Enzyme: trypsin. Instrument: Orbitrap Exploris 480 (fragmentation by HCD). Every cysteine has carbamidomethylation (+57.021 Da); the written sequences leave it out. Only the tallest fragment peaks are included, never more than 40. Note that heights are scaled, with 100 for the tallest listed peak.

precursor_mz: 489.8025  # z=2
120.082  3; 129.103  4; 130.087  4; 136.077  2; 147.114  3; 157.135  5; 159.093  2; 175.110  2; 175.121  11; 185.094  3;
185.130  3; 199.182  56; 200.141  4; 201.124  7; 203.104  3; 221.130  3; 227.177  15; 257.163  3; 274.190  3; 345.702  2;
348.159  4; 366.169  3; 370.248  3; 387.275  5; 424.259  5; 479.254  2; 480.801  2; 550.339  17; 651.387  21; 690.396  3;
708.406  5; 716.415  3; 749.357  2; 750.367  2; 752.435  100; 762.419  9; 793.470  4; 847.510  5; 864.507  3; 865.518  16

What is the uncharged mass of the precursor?
Using (m/z − 1.00728) × 2, the mass is 977.590 Da.

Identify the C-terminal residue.
It is arginine (R).

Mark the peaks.
y1 +R: 175.121
y2 +V: 274.190
y3 +I: 387.275
y4 +Y: 550.339
y5 +T: 651.387
y6 +T: 752.435
y7 +L: 865.518
b2 +LL: 227.177
y2-NH3: 257.163
y3-NH3: 370.248
y7-H2O: 847.510
y7-H2O++: 424.259
a2: 199.182
p-H2O++: 480.801
internal TT-CO: 175.110
internal TT-H2O: 185.094
internal TT: 203.104
internal TTY-H2O: 348.159
internal TTY: 366.169
internal LTTY: 479.254
imm. Y: 136.077

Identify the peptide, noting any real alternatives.
#1 LLTTYIVR	99%

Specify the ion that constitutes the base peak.
The annotation at m/z 752.435 is y6, which stands for the last 6 residues (TTYIVR), charge 1+.

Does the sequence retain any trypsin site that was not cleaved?
It has none.

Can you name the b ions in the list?
b2.